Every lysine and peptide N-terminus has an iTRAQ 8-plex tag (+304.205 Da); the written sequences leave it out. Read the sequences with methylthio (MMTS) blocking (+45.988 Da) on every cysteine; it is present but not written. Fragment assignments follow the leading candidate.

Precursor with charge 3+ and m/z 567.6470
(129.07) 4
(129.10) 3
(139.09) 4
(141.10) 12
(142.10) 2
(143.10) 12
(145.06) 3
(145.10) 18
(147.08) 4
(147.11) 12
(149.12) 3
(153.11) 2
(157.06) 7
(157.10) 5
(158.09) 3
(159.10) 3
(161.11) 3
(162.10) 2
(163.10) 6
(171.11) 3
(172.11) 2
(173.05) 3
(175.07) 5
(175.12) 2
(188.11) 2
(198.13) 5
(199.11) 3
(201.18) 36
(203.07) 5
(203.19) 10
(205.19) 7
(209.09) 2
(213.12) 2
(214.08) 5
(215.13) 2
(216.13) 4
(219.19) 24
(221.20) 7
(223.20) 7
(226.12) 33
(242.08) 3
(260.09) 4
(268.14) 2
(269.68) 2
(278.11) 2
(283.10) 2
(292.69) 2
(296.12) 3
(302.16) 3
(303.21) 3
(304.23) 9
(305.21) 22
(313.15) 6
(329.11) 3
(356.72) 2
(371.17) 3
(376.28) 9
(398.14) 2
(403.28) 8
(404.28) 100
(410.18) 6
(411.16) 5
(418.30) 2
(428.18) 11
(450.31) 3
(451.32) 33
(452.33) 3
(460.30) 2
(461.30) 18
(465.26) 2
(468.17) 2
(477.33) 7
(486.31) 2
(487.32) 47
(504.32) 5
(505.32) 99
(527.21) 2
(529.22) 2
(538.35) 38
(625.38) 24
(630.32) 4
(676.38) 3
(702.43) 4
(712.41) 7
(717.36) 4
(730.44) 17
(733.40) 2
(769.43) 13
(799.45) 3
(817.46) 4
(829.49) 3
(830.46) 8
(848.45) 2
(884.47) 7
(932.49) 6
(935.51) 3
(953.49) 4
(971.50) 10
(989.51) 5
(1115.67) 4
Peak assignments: 451.32 (y1) | 538.35 (y2) | 269.68 (y2++) | 625.38 (y3) | 712.41 (y4) | 769.43 (y5) | 884.47 (y6) | 971.50 (y7) | 404.28 (b1) | 505.32 (b2) | 730.44 (b4) | 817.46 (b5) | 932.49 (b6) | 989.51 (b7) | 953.49 (y7-H2O) | 487.32 (b2-H2O) | 799.45 (b5-H2O) | 376.28 (a1) | 477.33 (a2) | 145.06 (int. GS) | 147.08 (int. SS-CO) | 157.06 (int. SS-H2O) | 173.05 (int. DG) | 175.07 (int. SS) | 199.11 (int. TP) | 226.12 (int. PQ) | 242.08 (int. SDG-H2O) | 260.09 (int. SDG) | 313.15 (int. PQS) | 305.21 (tag ion)
Sequences that fit:
* VTPQSDGSSSK: 99%
Modified residues: only the fixed ones
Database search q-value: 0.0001
Source protein: Heat shock 70 kDa protein 4 (HSPA4, P34932)
Taxon: Homo sapiens
Residues the ladder does not order: P3-Q4

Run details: This one is from Homo sapiens. Protease: trypsin. Instrument: TripleTOF 5600.